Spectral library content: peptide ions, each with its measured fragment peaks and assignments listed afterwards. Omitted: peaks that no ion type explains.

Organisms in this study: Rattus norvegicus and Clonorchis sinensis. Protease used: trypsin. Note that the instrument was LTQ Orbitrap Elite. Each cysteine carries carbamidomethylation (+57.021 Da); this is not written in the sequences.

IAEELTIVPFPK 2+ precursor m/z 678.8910
102.054  9 (immonium E), 120.080  20 (immonium F), 129.102  13 (y1-H2O)
147.111  9 (y1), 157.132  27 (a2), 185.127  36 (b2)
226.154  12 (y2-H2O), 244.164  100 (y2), 310.212  7 (int IVP)
314.172  9 (b3), 330.126  16 (int AEE), 391.232  12 (y3)
488.282  33 (y4), 587.352  9 (y5)
Reliability: very strong, 99%